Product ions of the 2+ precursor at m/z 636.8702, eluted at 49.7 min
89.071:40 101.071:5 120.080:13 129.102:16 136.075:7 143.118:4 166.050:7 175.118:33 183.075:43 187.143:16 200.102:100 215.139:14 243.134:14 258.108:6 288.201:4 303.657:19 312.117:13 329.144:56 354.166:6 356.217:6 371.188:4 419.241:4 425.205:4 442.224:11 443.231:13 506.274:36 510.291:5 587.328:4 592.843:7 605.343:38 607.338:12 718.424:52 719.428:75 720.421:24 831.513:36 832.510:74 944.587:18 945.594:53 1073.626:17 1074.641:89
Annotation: 175.118 -> y1, 288.201 -> y2, 419.241 -> y3, 506.274 -> y4, 605.343 -> y5, 718.424 -> y6, 831.513 -> y7, 944.587 -> y8, 1073.626 -> y9, 200.102 -> b2, 329.144 -> b3, 442.224 -> b4, 587.328 -> y5-H2O, 592.843 -> y10-NH3++, 183.075 -> b2-NH3, 312.117 -> b3-NH3, 425.205 -> b4-NH3, 215.139 -> internal EL-CO, 243.134 -> internal EL, 258.108 -> internal QE, 356.217 -> internal ELL, 371.188 -> internal QEL, 101.071 -> Imm-Q
Match: AQELLIVSMIR
Assignment confidence: toss-up, 50%
Also possible: AQELLLVSMIR (toss-up, 50%)

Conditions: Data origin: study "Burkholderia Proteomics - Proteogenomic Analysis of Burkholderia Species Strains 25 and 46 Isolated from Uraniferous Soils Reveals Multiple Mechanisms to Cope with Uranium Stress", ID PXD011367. organism=Burkholderia sp. H5.7(2011). Two Burkholderia strains isolated from uranium-contaminated soil were grown in microcosms with or without uranyl nitrate to study how they cope with uranium stress. Cell proteomes from treated and untreated cultures at day 1, the time of maximum uranium depletion, were compared by label-free shotgun proteomics alongside genome sequencing. Conditions of this sample: strain: SRS-46; genome: SAMN08567954; material: cells; treatment: uranyl nitrate; dose: 1000 µM uranium; time: 1 day; medium: 4 M medium with 0.04% yeast extract. The enzyme used for digestion was trypsin. Source instrument: Q Exactive.